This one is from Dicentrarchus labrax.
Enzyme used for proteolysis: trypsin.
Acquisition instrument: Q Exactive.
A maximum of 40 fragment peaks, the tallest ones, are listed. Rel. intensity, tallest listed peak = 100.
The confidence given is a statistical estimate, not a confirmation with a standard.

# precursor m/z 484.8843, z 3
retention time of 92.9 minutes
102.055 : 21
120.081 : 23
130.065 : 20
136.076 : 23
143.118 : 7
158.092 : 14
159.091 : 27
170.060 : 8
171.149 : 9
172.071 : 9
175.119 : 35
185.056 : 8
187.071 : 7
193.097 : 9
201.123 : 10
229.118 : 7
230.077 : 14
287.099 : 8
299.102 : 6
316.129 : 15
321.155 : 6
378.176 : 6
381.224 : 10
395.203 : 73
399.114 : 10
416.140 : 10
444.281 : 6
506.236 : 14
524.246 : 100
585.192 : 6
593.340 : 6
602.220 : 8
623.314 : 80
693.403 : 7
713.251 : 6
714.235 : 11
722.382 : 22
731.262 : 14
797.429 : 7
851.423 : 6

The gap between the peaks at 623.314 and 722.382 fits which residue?
The residue matching the gap of 99.068 is valine (V), residue mass 99.068.

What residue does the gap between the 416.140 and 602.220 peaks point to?
Spacing 186.080 -> tryptophan (W), residue mass 186.079.

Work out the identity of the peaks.
102.055 immonium E, 136.076 immonium Y, 158.092 y1-NH3, 159.091 immonium W, 172.071 NG internal, 175.119 y1, 187.071 GE internal, 201.123 EV-CO internal, 229.118 EV internal, 230.077 b2, 287.099 b3, 316.129 EW internal, 321.155 y2-NH3, 378.176 y3-NH3, 395.203 y3, 399.114 b4-NH3, 416.140 b4, 506.236 y4-H2O, 524.246 y4, 585.192 b5-NH3, 602.220 b5, 623.314 y5, 713.251 b6-H2O, 714.235 b6-NH3, 722.382 y6, 731.262 b6, 851.423 y7

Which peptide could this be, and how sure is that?
DNGEWEVVEGYR
Probability correct: 0.99